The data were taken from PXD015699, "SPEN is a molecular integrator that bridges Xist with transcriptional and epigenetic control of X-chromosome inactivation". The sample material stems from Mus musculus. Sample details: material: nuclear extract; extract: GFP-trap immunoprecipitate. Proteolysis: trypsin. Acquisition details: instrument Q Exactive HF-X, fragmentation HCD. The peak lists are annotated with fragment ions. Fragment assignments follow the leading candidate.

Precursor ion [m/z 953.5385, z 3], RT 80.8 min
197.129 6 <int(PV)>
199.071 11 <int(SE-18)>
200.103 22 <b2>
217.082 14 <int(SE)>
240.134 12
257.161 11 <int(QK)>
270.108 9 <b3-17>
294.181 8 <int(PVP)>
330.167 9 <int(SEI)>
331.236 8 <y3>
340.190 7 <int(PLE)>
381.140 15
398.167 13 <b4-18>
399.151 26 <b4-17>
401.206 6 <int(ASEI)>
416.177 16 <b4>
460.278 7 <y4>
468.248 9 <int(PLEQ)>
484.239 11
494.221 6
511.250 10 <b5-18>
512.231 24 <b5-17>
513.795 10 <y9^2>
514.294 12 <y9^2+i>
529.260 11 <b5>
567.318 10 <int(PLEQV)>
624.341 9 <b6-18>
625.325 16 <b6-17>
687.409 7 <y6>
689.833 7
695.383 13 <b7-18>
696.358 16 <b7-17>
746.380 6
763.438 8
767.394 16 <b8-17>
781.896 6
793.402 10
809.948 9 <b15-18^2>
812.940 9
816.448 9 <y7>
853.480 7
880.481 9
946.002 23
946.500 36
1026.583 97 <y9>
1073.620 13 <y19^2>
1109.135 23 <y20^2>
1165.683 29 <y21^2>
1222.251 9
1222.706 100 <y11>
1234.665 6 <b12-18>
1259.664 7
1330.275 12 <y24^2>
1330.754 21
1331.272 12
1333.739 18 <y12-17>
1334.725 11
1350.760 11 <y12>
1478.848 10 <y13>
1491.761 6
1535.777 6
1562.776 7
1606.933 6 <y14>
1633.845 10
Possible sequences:
* QASEILAAQNLLQKQPVPLEQVEALK, near certain, 99%
Precursor mass error: +0.8 ppm | Cleavages seen: 14 of 25 | Protein match: Uveal autoantigen with coiled-coil domains and ankyrin repeats (Uaca, Q8CGB3) | Taxon: Mus musculus